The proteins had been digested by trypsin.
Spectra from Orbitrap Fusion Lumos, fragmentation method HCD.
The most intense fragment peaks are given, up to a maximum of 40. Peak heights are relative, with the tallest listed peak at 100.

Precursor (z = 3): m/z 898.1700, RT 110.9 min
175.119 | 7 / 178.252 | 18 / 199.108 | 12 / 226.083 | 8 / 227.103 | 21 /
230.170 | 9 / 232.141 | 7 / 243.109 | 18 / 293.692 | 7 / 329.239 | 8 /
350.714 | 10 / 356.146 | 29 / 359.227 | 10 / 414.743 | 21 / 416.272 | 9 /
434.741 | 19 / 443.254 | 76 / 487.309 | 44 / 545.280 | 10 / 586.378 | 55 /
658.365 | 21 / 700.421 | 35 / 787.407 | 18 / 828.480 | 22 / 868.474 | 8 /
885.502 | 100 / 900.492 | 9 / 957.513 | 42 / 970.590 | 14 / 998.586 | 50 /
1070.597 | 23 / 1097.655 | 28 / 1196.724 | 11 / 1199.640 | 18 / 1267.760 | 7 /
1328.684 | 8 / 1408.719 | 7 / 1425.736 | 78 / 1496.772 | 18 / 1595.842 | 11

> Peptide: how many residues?
Its length is 24 residues.

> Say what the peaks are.
y1 = 175.119 | int(PE-CO) = 199.108 | int(PE) = 227.103 | cleaved tag = 230.170 | y2 = 232.141 | int(NQ) = 243.109 | b1 = 329.239 | int(PEE) = 356.146 | b2 = 416.272 | b3 = 487.309 | y5 = 545.280 | b4 = 586.378 | y6 = 658.365 | b5 = 700.421 | y7 = 787.407 | b6 = 828.480 | b7-NH3 = 868.474 | b7 = 885.502 | y8 = 900.492 | y9 = 957.513 | a8 = 970.590 | b8 = 998.586 | y10 = 1070.597 | b9 = 1097.655 | b10 = 1196.724 | y11 = 1199.640 | b11 = 1267.760 | y12 = 1328.684 | y13-NH3 = 1408.719 | y13 = 1425.736 | y14 = 1496.772 | y15 = 1595.842

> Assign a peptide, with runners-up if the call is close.
1) [+229.1629]-VSAVNQGLVVAPEELGLEINQAGR	confident, 99%